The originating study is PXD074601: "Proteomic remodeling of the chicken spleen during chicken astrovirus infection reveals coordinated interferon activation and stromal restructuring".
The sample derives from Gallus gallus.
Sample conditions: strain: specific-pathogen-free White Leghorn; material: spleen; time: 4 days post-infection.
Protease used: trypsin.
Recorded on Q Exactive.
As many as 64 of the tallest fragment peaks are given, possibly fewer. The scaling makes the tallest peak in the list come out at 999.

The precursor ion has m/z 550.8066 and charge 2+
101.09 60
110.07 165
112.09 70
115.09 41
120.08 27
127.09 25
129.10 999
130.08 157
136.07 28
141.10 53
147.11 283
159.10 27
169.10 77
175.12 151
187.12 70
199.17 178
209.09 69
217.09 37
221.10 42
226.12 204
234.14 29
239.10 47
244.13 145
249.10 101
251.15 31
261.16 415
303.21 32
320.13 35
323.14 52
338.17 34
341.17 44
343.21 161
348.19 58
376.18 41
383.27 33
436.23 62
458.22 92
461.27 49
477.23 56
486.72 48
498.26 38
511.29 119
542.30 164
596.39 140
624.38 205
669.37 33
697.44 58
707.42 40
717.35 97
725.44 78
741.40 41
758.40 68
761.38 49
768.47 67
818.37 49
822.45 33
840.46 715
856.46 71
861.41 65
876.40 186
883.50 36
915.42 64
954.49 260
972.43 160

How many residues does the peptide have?
It contains 10 residues.

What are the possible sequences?
VSRPAITDNK
Posterior probability: 99%

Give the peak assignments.
y1	147.11
y2	261.16
y3	376.18
y4	477.23
y7	758.40
b3	343.21
b6	624.38
b7	725.44
b8	840.46
b9	954.49
y1-H2O	129.10
y1-NH3	130.08
y2-NH3	244.13
b7-H2O	707.42
b8-H2O	822.45
a6	596.39
a7	697.44
p-NH3++	542.30
internal PAITD	498.26
R-NH3 immonium	112.09

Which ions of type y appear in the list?
y1, y2, y3, y4 and y7.

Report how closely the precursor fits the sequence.
The theoretical value, m/z 550.8066, yields a relative error of +0.1 ppm.

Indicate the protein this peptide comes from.
Filamin (Q90WF1), residues 1764 to 1773; the same sequence is also encoded elsewhere (other genes: 1).